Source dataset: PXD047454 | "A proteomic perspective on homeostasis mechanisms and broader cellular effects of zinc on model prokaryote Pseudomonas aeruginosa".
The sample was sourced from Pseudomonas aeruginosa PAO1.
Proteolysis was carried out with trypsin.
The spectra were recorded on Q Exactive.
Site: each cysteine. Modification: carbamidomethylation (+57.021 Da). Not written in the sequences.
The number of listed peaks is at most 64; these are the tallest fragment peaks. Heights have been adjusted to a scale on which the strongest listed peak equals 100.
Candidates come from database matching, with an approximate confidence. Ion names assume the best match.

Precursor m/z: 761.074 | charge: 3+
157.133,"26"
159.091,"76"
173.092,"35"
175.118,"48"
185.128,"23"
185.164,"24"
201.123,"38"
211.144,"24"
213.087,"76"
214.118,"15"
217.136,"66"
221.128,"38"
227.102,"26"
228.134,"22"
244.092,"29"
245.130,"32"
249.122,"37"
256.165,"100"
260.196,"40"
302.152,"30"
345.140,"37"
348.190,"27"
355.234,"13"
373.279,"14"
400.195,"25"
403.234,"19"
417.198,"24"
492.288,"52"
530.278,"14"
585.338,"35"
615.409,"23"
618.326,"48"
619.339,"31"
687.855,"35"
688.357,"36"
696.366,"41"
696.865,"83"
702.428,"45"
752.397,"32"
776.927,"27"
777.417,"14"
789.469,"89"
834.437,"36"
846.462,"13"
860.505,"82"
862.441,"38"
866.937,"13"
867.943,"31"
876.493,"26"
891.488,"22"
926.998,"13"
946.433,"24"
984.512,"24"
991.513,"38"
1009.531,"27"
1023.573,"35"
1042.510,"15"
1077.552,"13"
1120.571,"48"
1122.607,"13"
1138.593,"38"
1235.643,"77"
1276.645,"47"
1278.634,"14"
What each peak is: 244.092: AGD internal, 256.165: b3+, 260.196: y2+, 345.140: TAGD internal, 348.190: VTF internal, 355.234: b4+, 373.279: y3+, 417.198: SSLE internal, 585.338: b6-H2O+, 615.409: y5+, 618.326: y11++, 702.428: b7+, 789.469: y7+, 860.505: y8+, 1023.573: y9+, 1120.571: y10-H2O+, 1138.593: y10+, 1235.643: y11+
Proposed sequence: AALVTFVTAGDPDYASSLEILK (secure)
Modified residues: none; Molecular formula: C104H165N23O34; Explained intensity: 36%; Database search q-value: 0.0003; Protein's organism: Pseudomonas aeruginosa; Order not fixed by the main ion series: A1-L3, T5-V7, T8-D11, L18-E19, L21-K22